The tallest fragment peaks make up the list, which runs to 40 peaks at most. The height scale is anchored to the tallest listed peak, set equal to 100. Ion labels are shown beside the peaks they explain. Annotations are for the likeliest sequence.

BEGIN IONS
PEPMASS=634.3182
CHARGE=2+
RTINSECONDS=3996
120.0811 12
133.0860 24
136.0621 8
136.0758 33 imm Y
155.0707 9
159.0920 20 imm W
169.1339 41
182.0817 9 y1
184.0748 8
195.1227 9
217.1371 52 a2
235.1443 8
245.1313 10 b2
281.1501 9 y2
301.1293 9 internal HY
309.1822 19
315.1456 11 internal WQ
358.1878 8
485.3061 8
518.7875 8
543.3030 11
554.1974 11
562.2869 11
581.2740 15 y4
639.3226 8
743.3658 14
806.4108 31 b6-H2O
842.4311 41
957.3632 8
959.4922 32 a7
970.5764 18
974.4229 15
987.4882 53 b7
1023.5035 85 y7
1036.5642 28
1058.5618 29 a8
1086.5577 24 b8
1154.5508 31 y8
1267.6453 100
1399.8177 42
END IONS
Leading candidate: IMWQKHYVY
Chance of being right: 99%
Other possibilities: nothing close
Calculated mass: 1266.6219 Da
Mass error: -0.1 ppm
Explained intensity: 49%
Cleavages seen: 5 of 8
Protein match: Cytochrome c oxidase subunit 4 isoform 1, mitochondrial (COX4I1, P13073)
Location: 118-126
Protein's organism: Homo sapiens
Measured neutral mass: 1266.622 Da
Residues whose order the peaks leave open: W3-K5, H6-Y7

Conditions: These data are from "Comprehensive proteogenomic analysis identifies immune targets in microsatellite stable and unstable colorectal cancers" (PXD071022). The specimen is from Homo sapiens. The sample: material: primary tumor tissue (colon); clinical group: colorectal adenocarcinoma; extract: HLA class I peptides (W6/32 immunoprecipitation). The samples were not digested with a protease. Measurements were performed with Orbitrap Ascend as the instrument.